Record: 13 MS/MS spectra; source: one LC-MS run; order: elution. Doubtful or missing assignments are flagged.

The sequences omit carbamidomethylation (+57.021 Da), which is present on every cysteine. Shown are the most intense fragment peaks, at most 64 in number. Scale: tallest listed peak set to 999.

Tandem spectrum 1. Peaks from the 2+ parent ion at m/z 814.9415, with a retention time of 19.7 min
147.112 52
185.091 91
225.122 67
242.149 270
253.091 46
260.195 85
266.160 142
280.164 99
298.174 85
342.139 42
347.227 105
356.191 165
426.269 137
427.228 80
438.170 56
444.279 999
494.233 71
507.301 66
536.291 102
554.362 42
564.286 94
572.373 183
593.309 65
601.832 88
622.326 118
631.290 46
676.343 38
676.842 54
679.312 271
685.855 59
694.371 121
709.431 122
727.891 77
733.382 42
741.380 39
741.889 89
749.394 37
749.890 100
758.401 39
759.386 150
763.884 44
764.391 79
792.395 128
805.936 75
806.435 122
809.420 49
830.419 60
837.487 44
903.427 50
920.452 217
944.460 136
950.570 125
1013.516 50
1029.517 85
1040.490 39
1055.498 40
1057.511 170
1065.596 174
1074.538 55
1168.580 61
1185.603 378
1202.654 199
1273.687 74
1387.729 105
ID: IQNAHDLQHKPSIK
Match confidence: 0.99
Fragment ions:
* 147.112 = y1
* 185.091 = int. PS
* 225.122 = b2-NH3
* 242.149 = b2
* 253.091 = int. HD
* 260.195 = y2
* 266.160 = int. HK
* 280.164 = int. PSI-H2O
* 298.174 = int. PSI
* 347.227 = y3
* 356.191 = b3
* 426.269 = y4-H2O
* 427.228 = b4
* 438.170 = int. NAHD
* 444.279 = y4
* 494.233 = int. HDLQ
* 507.301 = int. LQHK
* 536.291 = a5
* 554.362 = y5-H2O
* 564.286 = b5
* 572.373 = y5
* 593.309 = b10^2+
* 601.832 = y10^2+
* 676.343 = b12-H2O^2+
* 676.842 = b12-H2O^2+ isotope
* 679.312 = b6
* 685.855 = y12-NH3^2+
* 694.371 = y12^2+
* 709.431 = y6
* 733.382 = b13-NH3^2+
* 741.889 = b13^2+
* 749.394 = y13-H2O^2+
* 749.890 = y13-NH3^2+
* 758.401 = y13^2+
* 792.395 = b7
* 805.936 = prec-H2O^2+
* 806.435 = prec-NH3^2+
* 837.487 = y7
* 903.427 = b8-NH3
* 920.452 = b8
* 950.570 = y8
* 1029.517 = a9
* 1040.490 = b9-NH3
* 1057.511 = b9
* 1065.596 = y9
* 1168.580 = b10-NH3
* 1185.603 = b10
* 1202.654 = y10
* 1273.687 = y11
* 1387.729 = y12

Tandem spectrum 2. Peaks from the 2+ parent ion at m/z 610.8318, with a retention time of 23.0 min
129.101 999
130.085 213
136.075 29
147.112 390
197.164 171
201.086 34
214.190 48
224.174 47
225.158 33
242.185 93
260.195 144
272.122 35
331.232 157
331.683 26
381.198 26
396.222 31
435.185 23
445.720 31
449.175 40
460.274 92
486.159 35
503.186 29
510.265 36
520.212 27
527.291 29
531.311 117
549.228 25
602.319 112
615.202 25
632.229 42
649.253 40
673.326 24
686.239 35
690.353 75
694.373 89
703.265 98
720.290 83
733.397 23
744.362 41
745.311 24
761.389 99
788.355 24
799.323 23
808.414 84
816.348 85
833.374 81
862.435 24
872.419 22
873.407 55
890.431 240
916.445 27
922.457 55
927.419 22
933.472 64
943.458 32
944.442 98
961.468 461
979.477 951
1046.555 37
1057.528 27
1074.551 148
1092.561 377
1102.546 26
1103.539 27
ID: KIGNNYAEAIK
Match confidence: 0.99
Fragment ions:
* 129.101 = y1-H2O
* 130.085 = y1-NH3
* 136.075 = imm(Y)
* 147.112 = y1
* 201.086 = int. AE
* 214.190 = a2
* 224.174 = b2-H2O
* 225.158 = b2-NH3
* 242.185 = b2
* 260.195 = y2
* 272.122 = int. AEA
* 331.232 = y3
* 381.198 = b7^2+
* 396.222 = b4-NH3
* 435.185 = int. YAEA
* 445.720 = b8^2+
* 449.175 = int. GNNY
* 460.274 = y4
* 510.265 = b5-NH3
* 527.291 = b5
* 531.311 = y5
* 602.319 = prec-NH3^2+
* 673.326 = b6-NH3
* 690.353 = b6
* 694.373 = y6
* 733.397 = a7
* 744.362 = b7-NH3
* 761.389 = b7
* 808.414 = y7
* 862.435 = a8
* 872.419 = b8-H2O
* 873.407 = b8-NH3
* 890.431 = b8
* 922.457 = y8
* 933.472 = a9
* 943.458 = b9-H2O
* 944.442 = b9-NH3
* 961.468 = b9
* 979.477 = y9
* 1046.555 = a10
* 1057.528 = b10-NH3
* 1074.551 = b10
* 1092.561 = y10

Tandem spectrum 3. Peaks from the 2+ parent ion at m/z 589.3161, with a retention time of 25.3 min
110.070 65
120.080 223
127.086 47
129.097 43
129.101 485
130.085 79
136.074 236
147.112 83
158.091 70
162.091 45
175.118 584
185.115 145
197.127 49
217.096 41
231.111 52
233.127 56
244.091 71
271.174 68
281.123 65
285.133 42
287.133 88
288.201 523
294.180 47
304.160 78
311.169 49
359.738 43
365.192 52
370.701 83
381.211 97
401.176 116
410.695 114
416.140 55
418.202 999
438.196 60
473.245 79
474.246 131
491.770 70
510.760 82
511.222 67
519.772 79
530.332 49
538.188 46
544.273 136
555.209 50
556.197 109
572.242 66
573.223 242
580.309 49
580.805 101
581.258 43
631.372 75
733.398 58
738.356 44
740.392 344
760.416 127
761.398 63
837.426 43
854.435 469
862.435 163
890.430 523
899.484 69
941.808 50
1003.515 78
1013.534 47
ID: FNRETLEIR
Match confidence: 0.99
Fragment ions:
* 120.080 = imm(F)
* 158.091 = y1-NH3
* 175.118 = y1
* 271.174 = y2-NH3
* 288.201 = y2
* 530.332 = y4
* 580.309 = prec-H2O^2+
* 580.805 = prec-NH3^2+
* 631.372 = y5
* 733.398 = a6
* 760.416 = y6
* 761.398 = b6
* 862.435 = a7
* 890.430 = b7
* 899.484 = y7-NH3
* 1003.515 = b8
* 1013.534 = y8-NH3

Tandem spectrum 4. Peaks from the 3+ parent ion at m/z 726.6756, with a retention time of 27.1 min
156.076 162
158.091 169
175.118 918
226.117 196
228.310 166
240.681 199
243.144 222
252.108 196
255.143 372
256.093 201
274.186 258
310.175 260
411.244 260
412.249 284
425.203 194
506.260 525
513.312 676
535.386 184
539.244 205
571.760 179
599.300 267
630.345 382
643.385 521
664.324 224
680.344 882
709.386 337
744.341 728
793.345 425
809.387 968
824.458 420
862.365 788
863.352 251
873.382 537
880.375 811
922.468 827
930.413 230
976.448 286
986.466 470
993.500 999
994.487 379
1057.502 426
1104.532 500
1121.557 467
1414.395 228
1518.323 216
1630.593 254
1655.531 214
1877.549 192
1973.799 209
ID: KNNYSADSIQALEGM[Oxidation]EHVR
Match confidence: 0.99
Fragment ions:
* 158.091 = y1-NH3
* 175.118 = y1
* 226.117 = b2-NH3
* 243.144 = b2
* 274.186 = y2
* 411.244 = y3
* 680.344 = y6-CH4SO
* 744.341 = y6
* 793.345 = b7
* 809.387 = y7-CH4SO
* 862.365 = b8-H2O
* 863.352 = b8-NH3
* 873.382 = y7
* 880.375 = b8
* 922.468 = y8-CH4SO
* 986.466 = y8
* 993.500 = y9-CH4SO
* 1057.502 = y9
* 1121.557 = y10-CH4SO

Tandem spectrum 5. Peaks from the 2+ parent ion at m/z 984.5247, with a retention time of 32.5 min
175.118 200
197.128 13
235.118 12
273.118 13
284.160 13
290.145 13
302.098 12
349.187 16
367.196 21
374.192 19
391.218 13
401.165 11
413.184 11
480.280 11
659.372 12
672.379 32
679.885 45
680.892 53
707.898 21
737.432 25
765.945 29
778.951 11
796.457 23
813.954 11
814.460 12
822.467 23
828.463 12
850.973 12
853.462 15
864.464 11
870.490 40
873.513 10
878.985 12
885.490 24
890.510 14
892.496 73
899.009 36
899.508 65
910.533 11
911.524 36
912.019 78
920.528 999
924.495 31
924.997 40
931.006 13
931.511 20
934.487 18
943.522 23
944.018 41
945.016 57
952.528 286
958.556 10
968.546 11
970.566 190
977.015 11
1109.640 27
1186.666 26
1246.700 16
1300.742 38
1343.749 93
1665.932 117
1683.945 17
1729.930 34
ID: IM[Oxidation]SM[Oxidation]LPHRPPFLLIDR
Match confidence: 0.90
Fragment ions:
* 175.118 = y1
* 197.128 = b2-CH4SO
* 273.118 = y2-NH3
* 284.160 = b3-CH4SO
* 290.145 = y2
* 391.218 = int. PHR
* 672.379 = y11-NH3^2+
* 680.892 = y11^2+
* 737.432 = y12^2+
* 873.513 = y7
* 934.487 = b8-CH4SO
* 952.528 = prec-CH4SO^2+
* 970.566 = y8
* 1109.640 = y9-NH3
* 1246.700 = y10-NH3
* 1343.749 = y11-NH3
* 1729.930 = b15-CH4SO

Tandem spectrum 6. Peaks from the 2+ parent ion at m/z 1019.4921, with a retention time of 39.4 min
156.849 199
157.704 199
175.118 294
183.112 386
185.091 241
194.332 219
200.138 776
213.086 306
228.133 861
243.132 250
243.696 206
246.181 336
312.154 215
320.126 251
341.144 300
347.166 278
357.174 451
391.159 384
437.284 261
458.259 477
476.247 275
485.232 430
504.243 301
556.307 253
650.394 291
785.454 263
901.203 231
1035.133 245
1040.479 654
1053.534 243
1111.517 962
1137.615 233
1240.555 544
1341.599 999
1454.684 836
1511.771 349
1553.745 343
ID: NLEQVITEAGYECSGIVR
Match confidence: 0.99
Fragment ions:
* 175.118 = y1
* 200.138 = a2
* 228.133 = b2
* 243.132 = int. LE
* 357.174 = b3
* 485.232 = b4
* 1040.479 = y9
* 1111.517 = y10
* 1240.555 = y11
* 1341.599 = y12
* 1454.684 = y13
* 1553.745 = y14

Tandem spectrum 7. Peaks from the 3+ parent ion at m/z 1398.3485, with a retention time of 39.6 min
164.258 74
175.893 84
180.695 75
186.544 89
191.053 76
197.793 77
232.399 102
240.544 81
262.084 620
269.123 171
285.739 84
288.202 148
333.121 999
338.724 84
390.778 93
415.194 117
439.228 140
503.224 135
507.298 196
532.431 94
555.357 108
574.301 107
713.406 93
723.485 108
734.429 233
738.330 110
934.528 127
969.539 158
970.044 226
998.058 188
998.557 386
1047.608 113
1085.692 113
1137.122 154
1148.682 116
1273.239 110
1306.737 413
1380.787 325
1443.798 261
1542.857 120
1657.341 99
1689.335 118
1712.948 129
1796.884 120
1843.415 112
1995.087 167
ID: M[Oxidation]NALGVSQYGQM[Oxidation]TAGSYMYIGPQGIVHGTTITVLNGFRK
Match confidence: 0.50
Other candidates: M[Oxidation]NALGVSQYGQMTAGSYM[Oxidation]YIGPQGIVHGTTITVLNGFRK (0.40)
The fragments leave the site open.
Fragment ions for the first candidate:
* 262.084 = b2
* 269.123 = b3-CH4SO
* 333.121 = b3
* 439.228 = b5-CH4SO
* 503.224 = b5
* 507.298 = y4
* 713.406 = y13-H2O^2+
* 734.429 = y6
* 934.528 = y8
* 969.539 = y18^2+
* 970.044 = y18^2+ isotope
* 998.058 = y19^2+
* 998.557 = y19^2+ isotope
* 1047.608 = y9
* 1148.682 = y10
* 1306.737 = y12
* 1443.798 = y13
* 1542.857 = y14
* 1712.948 = y16
* 1995.087 = y19

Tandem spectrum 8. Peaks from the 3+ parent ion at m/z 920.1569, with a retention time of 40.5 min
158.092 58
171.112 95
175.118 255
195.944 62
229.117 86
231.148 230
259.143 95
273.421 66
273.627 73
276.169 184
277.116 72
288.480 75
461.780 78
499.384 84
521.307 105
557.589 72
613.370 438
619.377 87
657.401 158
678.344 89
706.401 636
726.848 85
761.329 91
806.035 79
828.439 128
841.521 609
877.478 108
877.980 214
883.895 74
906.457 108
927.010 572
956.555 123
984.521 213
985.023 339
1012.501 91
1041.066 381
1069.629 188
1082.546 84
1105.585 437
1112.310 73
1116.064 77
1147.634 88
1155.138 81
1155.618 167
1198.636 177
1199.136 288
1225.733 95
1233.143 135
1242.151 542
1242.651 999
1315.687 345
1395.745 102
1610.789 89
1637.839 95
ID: KFSSVELDVVQDADRLDAIGAIGIAR
Match confidence: 0.99
Fragment ions:
* 158.092 = y1-NH3
* 171.112 = int. IG
* 175.118 = y1
* 229.117 = int. VE
* 259.143 = b2-NH3
* 276.169 = b2
* 613.370 = y12^2+
* 657.401 = y7
* 678.344 = b6
* 706.401 = y14^2+
* 828.439 = y24^3+
* 841.521 = y9
* 877.478 = y17^2+
* 877.980 = y17^2+ isotope
* 906.457 = b8
* 927.010 = y18^2+
* 956.555 = y10
* 984.521 = y19^2+
* 985.023 = y19^2+ isotope
* 1041.066 = y20^2+
* 1069.629 = y11
* 1105.585 = y21^2+
* 1198.636 = y23^2+
* 1199.136 = y23^2+ isotope
* 1225.733 = y12
* 1233.143 = y24-H2O^2+
* 1242.151 = y24^2+
* 1242.651 = y24^2+ isotope
* 1315.687 = y25^2+
* 1637.839 = y16-NH3

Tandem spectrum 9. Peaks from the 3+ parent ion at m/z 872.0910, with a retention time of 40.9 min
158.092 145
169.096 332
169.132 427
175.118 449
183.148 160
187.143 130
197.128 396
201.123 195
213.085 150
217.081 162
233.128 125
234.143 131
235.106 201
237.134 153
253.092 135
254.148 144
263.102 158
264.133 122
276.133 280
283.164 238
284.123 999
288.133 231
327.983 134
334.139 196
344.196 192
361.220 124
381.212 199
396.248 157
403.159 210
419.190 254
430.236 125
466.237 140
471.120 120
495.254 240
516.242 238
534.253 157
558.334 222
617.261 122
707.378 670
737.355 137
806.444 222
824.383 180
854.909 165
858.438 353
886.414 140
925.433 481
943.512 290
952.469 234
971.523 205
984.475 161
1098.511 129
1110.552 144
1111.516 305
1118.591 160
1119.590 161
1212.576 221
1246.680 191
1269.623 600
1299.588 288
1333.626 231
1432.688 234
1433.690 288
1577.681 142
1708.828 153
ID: LDFASIPVFQYGGM[Oxidation]EHVGAIQYR
Match confidence: 0.90
Fragment ions:
* 158.092 = y1-NH3
* 175.118 = y1
* 201.123 = a2
* 334.139 = int. DFA
* 344.196 = int. PVF
* 466.237 = y3
* 516.242 = b5-H2O
* 534.253 = b5
* 707.378 = y6
* 806.444 = y7
* 886.414 = y15^2+
* 943.512 = y8
* 952.469 = y17-CH4SO^2+
* 984.475 = y17^2+
* 1118.591 = b10
* 1119.590 = b10 isotope
* 1269.623 = y12-CH4SO
* 1333.626 = y12
* 1432.688 = y13-CH4SO
* 1433.690 = y13-CH4SO isotope

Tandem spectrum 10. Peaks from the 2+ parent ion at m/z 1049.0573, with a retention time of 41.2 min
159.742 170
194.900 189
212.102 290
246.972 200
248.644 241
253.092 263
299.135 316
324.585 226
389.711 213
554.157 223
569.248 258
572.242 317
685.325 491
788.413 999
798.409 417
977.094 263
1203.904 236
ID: VGYHDLIIDALVPNSIETK
Match confidence: 0.60
Fragment ions:
* 212.102 = int. PN
* 253.092 = int. HD
* 299.135 = int. PNS
* 572.242 = b5
* 685.325 = b6
* 788.413 = y7
* 798.409 = b7

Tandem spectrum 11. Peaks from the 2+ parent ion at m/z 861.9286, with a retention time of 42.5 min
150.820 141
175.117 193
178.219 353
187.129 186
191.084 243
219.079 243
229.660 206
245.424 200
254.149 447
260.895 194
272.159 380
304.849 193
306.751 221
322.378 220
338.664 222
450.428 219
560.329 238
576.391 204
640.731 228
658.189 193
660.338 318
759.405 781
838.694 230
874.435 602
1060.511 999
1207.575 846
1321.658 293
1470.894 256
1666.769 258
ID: LASMLFWDVNNGISR
Match confidence: 0.99
Fragment ions:
* 175.117 = y1
* 191.084 = int. SM-CO
* 219.079 = int. SM
* 254.149 = b3-H2O
* 272.159 = b3
* 660.338 = y6
* 759.405 = y7
* 874.435 = y8
* 1060.511 = y9
* 1207.575 = y10

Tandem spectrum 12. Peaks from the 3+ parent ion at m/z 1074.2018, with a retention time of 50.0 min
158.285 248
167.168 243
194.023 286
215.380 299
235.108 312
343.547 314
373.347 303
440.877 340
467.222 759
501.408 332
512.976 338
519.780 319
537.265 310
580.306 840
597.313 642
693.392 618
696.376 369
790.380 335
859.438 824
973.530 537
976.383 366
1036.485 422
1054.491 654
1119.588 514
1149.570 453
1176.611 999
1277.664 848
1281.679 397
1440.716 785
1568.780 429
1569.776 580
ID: ITDHIICNSILGVDTGAYTGFLYVFQFR
Match confidence: 0.90
Fragment ions:
* 235.108 = int. AY
* 467.222 = b4
* 580.306 = b5
* 597.313 = y4
* 693.392 = b6
* 696.376 = y5
* 859.438 = y6
* 1036.485 = b9-H2O
* 1054.491 = b9
* 1119.588 = y8
* 1149.570 = b10-H2O
* 1176.611 = y9
* 1277.664 = y10
* 1440.716 = y11
* 1568.780 = y13
* 1569.776 = y13 isotope

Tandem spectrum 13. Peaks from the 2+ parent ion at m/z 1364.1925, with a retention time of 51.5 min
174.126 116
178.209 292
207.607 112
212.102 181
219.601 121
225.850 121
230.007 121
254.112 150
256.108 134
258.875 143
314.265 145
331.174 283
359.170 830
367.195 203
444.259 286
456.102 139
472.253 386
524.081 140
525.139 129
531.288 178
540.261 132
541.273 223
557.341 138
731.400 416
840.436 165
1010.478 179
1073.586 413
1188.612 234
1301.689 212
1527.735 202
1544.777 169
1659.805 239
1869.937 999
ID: WSLPGGFIPIDQDIDTAAVTVLNER
Match confidence: 0.90
Fragment ions:
* 212.102 = int. PGG
* 256.108 = b2-H2O
* 359.170 = int. PGGF
* 472.253 = int. PGGFI
* 531.288 = y4
* 541.273 = b5
* 731.400 = y6
* 840.436 = b8-H2O
* 1073.586 = y10
* 1188.612 = y11
* 1301.689 = y12
* 1544.777 = y14
* 1659.805 = y15
* 1869.937 = y17

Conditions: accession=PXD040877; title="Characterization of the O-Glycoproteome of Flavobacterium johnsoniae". Material from Flavobacterium johnsoniae UW101 was analysed. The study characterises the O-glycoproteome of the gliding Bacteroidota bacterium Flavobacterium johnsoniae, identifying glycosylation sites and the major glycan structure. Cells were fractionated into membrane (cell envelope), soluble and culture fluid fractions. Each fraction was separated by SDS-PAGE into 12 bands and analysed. Protease: trypsin. Run on Orbitrap Fusion Lumos.